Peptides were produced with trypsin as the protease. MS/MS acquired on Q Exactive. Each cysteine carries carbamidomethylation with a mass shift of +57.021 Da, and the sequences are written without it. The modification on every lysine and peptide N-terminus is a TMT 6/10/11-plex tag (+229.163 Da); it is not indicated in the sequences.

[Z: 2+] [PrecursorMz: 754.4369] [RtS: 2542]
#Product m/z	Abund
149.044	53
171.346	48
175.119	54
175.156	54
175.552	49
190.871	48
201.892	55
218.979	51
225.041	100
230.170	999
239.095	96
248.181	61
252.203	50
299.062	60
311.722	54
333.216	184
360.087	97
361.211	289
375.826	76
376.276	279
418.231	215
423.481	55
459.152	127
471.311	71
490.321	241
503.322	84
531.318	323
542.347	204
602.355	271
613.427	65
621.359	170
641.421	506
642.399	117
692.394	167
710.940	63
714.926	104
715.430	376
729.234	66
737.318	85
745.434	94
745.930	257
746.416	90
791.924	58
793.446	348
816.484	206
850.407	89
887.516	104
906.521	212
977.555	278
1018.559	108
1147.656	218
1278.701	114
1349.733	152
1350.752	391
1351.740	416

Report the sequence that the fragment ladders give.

A precursor at m/z 754.4369 with charge 2+ means a neutral mass of 1506.859 Da.

The y series goes from the C-terminus, and its starting value is water plus a proton (19.018):
y1 376.276: +357.258 = K(+229.16)
y2 490.321: +114.045 = N
y3 621.359: +131.038 = M
y4 692.394: +71.035 = A
y5 793.446: +101.052 = T
y6 906.521: +113.075 = L/I
y7 977.555: +71.034 = A
y9 1147.656: +170.101 = a gap, perhaps A + V, or G + L/I
Intact peptide (MH+) less the final y ion: 360.21 = M with the terminal +229.16

b series from the N-terminal end, starting value H+ (1.007):
b1 361.211: +360.204 = M with the terminal +229.16
b2 418.231: +57.020 = G
b3 531.318: +113.087 = L/I
b4 602.355: +71.037 = A
b5 715.430: +113.075 = L/I
b6 816.484: +101.054 = T
b7 887.516: +71.032 = A
b8 1018.559: +131.043 = M
Last b ion to whole peptide (MH+, less water): 471.30 = a gap, perhaps K(+229.16) + N

The spectrum is assigned to MGLALTAMNK, calculated mass 1506.867 Da. These steps cannot tell L from I.

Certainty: firm
Explained peaks: cleaved tag (230.17) | a1 (333.22) | b1 (361.21) | y1 (376.28) | b2 (418.23) | y2 (490.32) | a3 (503.32) | b3 (531.32) | b4 (602.36) | y3 (621.36) | y4 (692.39) | b5 (715.43) | precursor-H2O^2 (745.43) | precursor-NH3^2 (745.93) | y5 (793.45) | b6 (816.48) | b7 (887.52) | y6 (906.52) | y7 (977.56) | b8 (1018.56) | y9 (1147.66)